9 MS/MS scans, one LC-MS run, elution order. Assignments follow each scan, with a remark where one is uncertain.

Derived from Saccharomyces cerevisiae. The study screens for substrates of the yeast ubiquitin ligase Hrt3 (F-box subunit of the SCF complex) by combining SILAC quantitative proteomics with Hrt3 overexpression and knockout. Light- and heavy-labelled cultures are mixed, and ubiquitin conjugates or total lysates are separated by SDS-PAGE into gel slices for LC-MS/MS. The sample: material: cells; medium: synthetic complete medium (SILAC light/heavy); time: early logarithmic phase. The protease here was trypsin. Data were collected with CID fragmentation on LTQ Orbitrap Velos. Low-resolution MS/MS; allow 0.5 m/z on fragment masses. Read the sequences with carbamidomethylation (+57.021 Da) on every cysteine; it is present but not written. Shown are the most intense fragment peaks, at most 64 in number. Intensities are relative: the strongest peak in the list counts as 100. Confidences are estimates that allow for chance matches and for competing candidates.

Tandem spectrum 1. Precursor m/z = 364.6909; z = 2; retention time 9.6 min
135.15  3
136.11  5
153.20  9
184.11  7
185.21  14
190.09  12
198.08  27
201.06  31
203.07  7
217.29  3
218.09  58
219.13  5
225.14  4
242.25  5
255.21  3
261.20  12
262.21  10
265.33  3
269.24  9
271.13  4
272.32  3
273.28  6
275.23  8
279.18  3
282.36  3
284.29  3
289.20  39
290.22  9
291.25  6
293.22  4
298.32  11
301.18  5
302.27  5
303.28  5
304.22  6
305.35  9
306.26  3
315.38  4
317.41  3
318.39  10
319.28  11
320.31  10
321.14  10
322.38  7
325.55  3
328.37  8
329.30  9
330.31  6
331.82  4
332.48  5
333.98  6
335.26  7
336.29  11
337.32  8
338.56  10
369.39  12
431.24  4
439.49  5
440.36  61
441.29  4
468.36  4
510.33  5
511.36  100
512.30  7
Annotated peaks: 185.21 y1 | 190.09 a2 | 218.09 b2 | 261.20 a3 | 271.13 b3-H2O | 289.20 b3 | 298.32 y2 | 336.29 y6^2 | 369.39 y3 | 431.24 b5 | 440.36 y4 | 441.29 y4+i | 511.36 y5 | 512.30 y5+i
Peptide call: GCAAALR[Label:13C(6)15N(4)], 99%
Theoretical neutral mass: 727.3675 Da
Precursor error: -0.3 ppm
Order not fixed by the main ion series: none

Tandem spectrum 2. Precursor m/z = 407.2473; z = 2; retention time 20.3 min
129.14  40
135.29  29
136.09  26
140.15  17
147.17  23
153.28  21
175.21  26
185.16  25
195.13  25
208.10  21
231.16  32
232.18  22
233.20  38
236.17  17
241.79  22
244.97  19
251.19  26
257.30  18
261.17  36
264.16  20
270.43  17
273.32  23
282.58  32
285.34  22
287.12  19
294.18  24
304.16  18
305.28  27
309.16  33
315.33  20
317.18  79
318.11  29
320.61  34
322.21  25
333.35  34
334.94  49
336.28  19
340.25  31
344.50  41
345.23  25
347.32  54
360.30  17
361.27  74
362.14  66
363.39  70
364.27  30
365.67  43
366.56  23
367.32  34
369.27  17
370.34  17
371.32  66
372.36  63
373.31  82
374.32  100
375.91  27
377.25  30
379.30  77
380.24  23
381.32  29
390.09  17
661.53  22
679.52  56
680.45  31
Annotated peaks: nothing assigned
Peptide call: no confident match

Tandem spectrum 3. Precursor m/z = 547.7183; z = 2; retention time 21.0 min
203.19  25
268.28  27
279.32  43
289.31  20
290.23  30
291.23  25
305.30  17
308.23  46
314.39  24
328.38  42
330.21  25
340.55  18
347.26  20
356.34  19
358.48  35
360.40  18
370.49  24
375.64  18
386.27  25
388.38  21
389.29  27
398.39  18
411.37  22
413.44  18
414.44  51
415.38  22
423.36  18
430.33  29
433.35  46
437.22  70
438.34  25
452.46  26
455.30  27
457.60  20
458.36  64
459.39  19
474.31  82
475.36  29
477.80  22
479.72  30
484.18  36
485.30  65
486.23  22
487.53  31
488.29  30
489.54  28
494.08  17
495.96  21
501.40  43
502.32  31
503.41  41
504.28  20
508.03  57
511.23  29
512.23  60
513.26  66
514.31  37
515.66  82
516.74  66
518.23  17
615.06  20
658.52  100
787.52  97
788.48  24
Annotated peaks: 290.23 b2-H2O | 308.23 b2 | 314.39 y2 | 437.22 b3 | 438.34 b3+i | 474.31 y3 | 475.36 y3+i | 658.52 y5 | 787.52 y6 | 788.48 y6+i
Peptide call: M[Oxidation]CELACER[Label:13C(6)15N(4)], 90%
Theoretical neutral mass: 1093.4230 Da
Precursor error: -0.9 ppm
Order not fixed by the main ion series: M1-C2, L4-A5, E7-R8

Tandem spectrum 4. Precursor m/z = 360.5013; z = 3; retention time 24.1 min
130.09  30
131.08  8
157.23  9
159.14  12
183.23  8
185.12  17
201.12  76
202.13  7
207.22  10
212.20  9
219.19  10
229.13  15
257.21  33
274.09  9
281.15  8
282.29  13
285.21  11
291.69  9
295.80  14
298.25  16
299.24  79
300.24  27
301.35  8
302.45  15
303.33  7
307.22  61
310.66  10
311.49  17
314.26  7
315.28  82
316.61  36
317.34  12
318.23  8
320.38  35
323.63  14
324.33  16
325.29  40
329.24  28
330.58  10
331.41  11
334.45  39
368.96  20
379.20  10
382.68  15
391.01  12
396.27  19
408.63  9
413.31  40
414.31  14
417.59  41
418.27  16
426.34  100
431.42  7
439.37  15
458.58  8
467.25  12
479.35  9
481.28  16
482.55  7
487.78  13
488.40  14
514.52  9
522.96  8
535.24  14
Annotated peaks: 159.14 immonium W | 185.12 y1 | 201.12 a2 | 229.13 b2 | 299.24 y2 | 334.45 b5^2 | 396.27 y3-NH3 | 413.31 y3 | 414.31 y3+i | 426.34 y6^2 | 481.28 b4
Peptide call: DIHDWNNR[Label:13C(6)15N(4)], 99%
Theoretical neutral mass: 1078.4820 Da
Precursor error: +0.1 ppm
Order not fixed by the main ion series: D1-I2, H3-D4

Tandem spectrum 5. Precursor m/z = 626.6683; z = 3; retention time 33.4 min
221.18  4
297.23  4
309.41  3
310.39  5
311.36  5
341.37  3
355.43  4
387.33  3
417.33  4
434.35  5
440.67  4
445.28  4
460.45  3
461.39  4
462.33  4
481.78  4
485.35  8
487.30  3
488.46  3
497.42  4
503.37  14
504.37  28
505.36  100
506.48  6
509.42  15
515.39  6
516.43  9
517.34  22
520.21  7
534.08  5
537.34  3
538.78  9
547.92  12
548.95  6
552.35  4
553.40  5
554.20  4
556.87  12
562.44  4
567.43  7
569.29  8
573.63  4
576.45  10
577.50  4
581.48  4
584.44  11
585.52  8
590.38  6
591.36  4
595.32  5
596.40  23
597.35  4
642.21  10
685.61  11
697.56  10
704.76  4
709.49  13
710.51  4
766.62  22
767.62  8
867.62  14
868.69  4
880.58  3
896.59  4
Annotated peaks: 434.35 y9^2 | 509.42 y5 | 547.92 b11-H2O^2 | 552.35 b5 | 556.87 b11^2 | 596.40 y6 | 597.35 y6+i | 642.21 b13^2 | 685.61 b14^2 | 709.49 y7 | 766.62 y8 | 767.62 y8+i | 867.62 y9 | 868.69 y9+i
Peptide call: ESHVVASSTLTGISPTSAK[Label:13C(6)], 90%
Theoretical neutral mass: 1876.9837 Da
Precursor error: -0.4 ppm
Order not fixed by the main ion series: E1-V5, A6-L10, P15-K19

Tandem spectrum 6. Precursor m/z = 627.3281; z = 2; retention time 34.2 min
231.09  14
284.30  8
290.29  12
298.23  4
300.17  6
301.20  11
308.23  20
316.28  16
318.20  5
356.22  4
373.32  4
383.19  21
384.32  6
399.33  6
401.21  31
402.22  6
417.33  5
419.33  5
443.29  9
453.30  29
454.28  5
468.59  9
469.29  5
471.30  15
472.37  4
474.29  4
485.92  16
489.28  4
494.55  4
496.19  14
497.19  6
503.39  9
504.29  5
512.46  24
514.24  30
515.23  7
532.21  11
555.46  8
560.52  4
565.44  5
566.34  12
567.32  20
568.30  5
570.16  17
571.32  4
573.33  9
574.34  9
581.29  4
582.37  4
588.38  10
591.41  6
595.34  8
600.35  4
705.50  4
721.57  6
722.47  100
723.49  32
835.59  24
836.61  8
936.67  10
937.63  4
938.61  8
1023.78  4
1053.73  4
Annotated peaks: 231.09 b2 | 290.29 a3 | 298.23 y2-H2O | 300.17 b3-H2O | 316.28 y2 | 318.20 b3 | 401.21 b4-H2O | 402.22 b4-H2O+i | 419.33 b4 | 453.30 y3 | 454.28 y3+i | 512.46 y9^2 | 514.24 b5-H2O | 515.23 b5-H2O+i | 532.21 b5 | 566.34 y4 | 705.50 y6-NH3 | 722.47 y6 | 723.49 y6+i | 835.59 y7 | 836.61 y7+i | 936.67 y8 | 937.63 y8+i | 938.61 b9 | 1023.78 y9
Peptide call: DDSTIVGLHYK[Label:13C(6)], 99%
Theoretical neutral mass: 1252.6395 Da
Precursor error: +1.7 ppm
Order not fixed by the main ion series: V6-G7, Y10-K11

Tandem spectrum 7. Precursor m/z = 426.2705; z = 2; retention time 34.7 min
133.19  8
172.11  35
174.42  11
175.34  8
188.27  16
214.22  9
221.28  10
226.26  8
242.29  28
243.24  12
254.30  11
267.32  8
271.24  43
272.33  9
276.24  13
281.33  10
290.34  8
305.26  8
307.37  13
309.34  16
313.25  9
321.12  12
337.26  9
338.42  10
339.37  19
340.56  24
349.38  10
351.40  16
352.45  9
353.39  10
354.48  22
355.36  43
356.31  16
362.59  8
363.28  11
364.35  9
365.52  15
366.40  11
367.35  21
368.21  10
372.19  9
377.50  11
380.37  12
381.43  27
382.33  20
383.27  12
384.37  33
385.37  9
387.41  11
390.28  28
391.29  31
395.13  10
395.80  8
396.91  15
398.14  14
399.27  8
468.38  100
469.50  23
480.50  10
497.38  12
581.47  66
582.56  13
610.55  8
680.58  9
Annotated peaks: 172.11 b2 | 242.29 y2 | 271.24 b3 | 337.26 y3-H2O | 355.36 y3 | 384.37 b4 | 385.37 b4+i | 468.38 y4 | 469.50 y4+i | 497.38 b5 | 581.47 y5 | 582.56 y5+i | 610.55 b6 | 680.58 y6
Peptide call: GNVIILGR[Label:13C(6)15N(4)], 99%
Theoretical neutral mass: 850.5264 Da
Precursor error: +0.0 ppm
Order not fixed by the main ion series: G1-N2, G7-R8

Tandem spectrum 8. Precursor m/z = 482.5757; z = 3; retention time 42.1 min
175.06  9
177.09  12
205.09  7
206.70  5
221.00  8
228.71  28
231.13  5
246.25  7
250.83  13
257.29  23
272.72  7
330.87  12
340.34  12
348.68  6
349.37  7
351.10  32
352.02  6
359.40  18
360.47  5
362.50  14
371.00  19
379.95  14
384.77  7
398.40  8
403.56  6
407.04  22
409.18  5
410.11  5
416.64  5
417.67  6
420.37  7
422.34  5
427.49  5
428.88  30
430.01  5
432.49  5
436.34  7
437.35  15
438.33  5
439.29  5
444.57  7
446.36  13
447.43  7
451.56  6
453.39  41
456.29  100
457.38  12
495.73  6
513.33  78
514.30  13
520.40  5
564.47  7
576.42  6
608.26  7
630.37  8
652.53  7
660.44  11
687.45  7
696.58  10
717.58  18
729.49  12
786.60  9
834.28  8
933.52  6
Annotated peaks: 175.06 y1 | 228.71 y4^2 | 246.25 y2 | 257.29 y5^2 | 330.87 y6^2 | 359.40 y3 or y7^2 | 456.29 y4 | 457.38 y4+i | 495.73 b9^2 | 513.33 y5 | 514.30 y5+i | 630.37 b5 | 660.44 y6 | 717.58 y7 | 729.49 b6 | 933.52 b8
Peptide call: VN[Deamidated]HDYVGFGPLAR, 90%
Theoretical neutral mass: 1444.7099 Da
Precursor error: -3.2 ppm
Order not fixed by the main ion series: V1-Y5, P10-L11

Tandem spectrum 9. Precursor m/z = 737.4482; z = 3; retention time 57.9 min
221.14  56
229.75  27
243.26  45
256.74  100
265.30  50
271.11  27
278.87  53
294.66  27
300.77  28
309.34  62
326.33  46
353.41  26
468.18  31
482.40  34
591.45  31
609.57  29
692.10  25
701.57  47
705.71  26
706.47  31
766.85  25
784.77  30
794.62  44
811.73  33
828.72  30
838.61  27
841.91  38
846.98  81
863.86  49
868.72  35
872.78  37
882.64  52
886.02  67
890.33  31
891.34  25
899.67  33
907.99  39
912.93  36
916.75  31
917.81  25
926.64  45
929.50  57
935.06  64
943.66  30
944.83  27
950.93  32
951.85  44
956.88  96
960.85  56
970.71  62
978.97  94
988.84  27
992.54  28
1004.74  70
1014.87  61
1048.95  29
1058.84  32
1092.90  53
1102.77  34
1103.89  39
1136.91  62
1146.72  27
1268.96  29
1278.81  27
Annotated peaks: nothing assigned
Peptide call: unknown